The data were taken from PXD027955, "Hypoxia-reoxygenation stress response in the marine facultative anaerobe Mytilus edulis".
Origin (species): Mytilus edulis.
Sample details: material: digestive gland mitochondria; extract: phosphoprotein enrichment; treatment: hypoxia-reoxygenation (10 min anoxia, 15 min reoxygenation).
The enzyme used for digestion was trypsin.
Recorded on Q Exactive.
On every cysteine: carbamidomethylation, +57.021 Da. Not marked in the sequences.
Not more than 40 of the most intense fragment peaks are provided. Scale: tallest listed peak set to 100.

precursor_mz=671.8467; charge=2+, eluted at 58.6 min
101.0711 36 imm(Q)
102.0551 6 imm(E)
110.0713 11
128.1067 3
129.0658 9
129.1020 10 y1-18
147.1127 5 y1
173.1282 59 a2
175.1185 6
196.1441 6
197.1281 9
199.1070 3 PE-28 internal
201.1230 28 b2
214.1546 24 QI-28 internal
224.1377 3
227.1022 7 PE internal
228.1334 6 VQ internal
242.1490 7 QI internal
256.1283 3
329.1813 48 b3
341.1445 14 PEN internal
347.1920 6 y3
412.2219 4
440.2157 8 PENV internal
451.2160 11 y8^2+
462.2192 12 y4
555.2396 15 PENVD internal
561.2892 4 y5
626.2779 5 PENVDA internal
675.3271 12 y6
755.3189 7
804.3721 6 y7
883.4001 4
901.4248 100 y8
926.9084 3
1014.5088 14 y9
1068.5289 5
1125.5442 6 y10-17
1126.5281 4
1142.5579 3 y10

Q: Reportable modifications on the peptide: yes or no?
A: Nope.

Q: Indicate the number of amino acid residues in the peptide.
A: A total of 12 residues.

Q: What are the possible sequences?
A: TVQIPENVDAEK (99%)

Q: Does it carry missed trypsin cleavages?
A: Zero.

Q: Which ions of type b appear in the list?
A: b2 and b3.

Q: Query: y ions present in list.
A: y1, y3, y4, y5, y6, y7, y8, y9 and y10.

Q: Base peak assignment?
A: The signal at m/z 901.4248 corresponds to y8, namely the last 8 residues (PENVDAEK), charge 1+.